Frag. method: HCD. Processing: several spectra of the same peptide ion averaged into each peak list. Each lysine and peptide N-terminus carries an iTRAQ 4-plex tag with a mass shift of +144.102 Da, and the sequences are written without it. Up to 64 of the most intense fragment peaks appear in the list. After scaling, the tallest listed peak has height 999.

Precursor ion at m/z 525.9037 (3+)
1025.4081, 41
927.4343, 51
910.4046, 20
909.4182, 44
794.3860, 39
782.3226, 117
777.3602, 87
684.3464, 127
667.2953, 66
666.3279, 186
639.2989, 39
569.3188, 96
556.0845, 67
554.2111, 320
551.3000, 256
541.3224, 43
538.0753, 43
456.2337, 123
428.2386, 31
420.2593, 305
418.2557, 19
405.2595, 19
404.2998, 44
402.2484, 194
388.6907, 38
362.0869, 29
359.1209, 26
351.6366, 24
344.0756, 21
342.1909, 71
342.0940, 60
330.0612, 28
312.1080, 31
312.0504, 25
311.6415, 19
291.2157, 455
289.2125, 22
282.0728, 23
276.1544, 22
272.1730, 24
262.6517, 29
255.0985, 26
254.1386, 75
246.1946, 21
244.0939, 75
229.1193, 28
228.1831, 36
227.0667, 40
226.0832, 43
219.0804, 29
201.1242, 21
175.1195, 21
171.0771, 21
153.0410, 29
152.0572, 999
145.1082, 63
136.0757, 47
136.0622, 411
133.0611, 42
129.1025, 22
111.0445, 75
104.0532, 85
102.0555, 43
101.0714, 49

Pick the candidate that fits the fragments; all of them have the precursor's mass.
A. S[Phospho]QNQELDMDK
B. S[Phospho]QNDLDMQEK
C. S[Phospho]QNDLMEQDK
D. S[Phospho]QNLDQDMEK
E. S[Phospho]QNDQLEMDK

The answer is D. Ion types: b and y; matched: 3 for A, 6 for B, 5 for C, 12 for D and 5 for E.

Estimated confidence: 0.99
Peak assignments: 291.22 [y1]; 420.26 [y2]; 551.30 [y3]; 276.15 [y3 2+]; 666.33 [y4]; 794.39 [y5]; 909.42 [y6]; 312.11 [b1]; 554.21 [b3]; 667.30 [b4]; 782.32 [b5]; 1025.41 [b7]; 402.25 [y2-H2O]; 777.36 [y5-NH3]; 388.69 [y5-H2O 2+]; 342.19 [b2-H3PO4]; 456.23 [b3-H3PO4]; 569.32 [b4-H3PO4]; 684.35 [b5-H3PO4]; 927.43 [b7-H3PO4]; 639.30 [a4]; 201.12 [LD-CO internal]; 229.12 [LD internal]; 244.09 [DQ internal]; 359.12 [DQD internal]; 101.07 [immonium Q]; 102.06 [immonium E]; 104.05 [immonium M]; 145.11 [tag ion]